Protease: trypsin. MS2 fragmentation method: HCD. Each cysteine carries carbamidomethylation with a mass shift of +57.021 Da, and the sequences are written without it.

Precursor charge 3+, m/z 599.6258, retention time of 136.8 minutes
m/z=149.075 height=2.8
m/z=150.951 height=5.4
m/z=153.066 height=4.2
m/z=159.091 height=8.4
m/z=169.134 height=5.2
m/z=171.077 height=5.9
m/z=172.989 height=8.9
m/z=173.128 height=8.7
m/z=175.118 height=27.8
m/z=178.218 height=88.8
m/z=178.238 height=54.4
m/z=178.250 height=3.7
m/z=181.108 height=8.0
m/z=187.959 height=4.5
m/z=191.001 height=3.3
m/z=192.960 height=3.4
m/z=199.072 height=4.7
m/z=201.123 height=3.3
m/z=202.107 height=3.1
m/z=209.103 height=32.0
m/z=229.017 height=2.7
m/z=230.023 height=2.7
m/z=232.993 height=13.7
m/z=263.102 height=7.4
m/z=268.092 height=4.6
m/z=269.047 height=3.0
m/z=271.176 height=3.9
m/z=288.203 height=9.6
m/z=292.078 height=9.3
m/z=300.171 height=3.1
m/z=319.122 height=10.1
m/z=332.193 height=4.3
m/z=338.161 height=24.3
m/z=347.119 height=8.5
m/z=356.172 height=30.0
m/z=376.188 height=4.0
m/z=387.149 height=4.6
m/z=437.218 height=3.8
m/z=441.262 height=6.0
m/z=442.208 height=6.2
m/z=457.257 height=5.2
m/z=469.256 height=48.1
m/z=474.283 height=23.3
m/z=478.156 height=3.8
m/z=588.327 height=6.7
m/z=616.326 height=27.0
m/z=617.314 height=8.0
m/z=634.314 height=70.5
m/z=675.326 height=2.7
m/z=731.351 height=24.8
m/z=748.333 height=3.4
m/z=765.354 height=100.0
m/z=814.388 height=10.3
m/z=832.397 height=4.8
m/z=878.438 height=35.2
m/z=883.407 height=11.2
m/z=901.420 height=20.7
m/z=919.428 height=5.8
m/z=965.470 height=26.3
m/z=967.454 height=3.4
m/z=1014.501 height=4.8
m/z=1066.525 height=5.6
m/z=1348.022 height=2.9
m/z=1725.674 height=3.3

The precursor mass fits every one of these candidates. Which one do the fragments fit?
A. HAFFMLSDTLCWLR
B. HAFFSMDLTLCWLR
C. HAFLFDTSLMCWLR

Option C, HAFLFDTSLMCWLR.

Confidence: secure
Peak labels: 175.118: y1 | 288.203: y2 | 474.283: y3 | 634.314: y4 | 765.354: y5 | 878.438: y6 | 965.470: y7 | 1066.525: y8 | 209.103: b2 | 356.172: b3 | 469.256: b4 | 616.326: b5 | 731.351: b6 | 832.397: b7 | 919.428: b8 | 271.176: y2-NH3 | 457.257: y3-NH3 | 748.333: y5-NH3 | 338.161: b3-H2O | 814.388: b7-H2O | 901.420: b8-H2O | 1014.501: b9-H2O | 181.108: a2 | 441.262: a4 | 588.327: a5 | 173.128: SL-CO internal | 201.123: SL internal | 263.102: FD internal | 292.078: MC internal | 300.171: WL internal | 319.122: CW-CO internal | 347.119: CW internal | 376.188: LFD internal | 478.156: MCW internal | 159.091: imm W